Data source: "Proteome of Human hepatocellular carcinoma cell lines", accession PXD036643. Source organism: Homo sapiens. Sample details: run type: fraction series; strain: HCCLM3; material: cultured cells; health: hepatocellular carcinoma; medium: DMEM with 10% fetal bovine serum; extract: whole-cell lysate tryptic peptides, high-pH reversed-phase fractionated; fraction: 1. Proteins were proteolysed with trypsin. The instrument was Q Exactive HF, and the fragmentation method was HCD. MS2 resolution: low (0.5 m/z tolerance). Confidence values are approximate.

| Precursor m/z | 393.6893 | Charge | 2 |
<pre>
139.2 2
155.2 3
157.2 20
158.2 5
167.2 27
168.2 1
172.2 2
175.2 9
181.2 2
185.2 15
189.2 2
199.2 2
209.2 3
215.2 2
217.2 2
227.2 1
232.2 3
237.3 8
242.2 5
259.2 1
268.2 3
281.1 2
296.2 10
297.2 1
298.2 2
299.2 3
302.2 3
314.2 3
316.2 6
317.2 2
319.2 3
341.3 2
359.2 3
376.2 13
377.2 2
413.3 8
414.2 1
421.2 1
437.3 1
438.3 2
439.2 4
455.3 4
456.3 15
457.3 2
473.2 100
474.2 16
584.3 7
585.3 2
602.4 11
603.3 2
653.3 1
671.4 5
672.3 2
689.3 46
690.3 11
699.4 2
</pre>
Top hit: PSEPGSGR
Assignment confidence: very high, 99%
Not ruled out: nothing close
Modified residues: none; Theoretical neutral mass: 785.3668 Da; Source protein: Hepatoma-derived growth factor (HDGF, P51858); Precursor neutral mass: 785.364 Da; Termini: one end was not made by the enzyme
Assignments: 157.2 (a2 or y1-H2O); 167.2 (b2-H2O); 175.2 (y1); 185.2 (b2); 215.2 (y2-NH3); 232.2 (y2); 237.3 (y5++); 296.2 (b3-H2O); 314.2 (b3); 319.2 (y3); 359.2 (y4-NH3); 376.2 (y4); 377.2 (y4 M+1); 455.3 (y5-H2O); 456.3 (y5-NH3); 457.3 (y5-NH3 M+1); 473.2 (y5); 474.2 (y5 M+1); 602.4 (y6); 603.3 (y6 M+1); 671.4 (y7-H2O); 689.3 (y7); 690.3 (y7 M+1)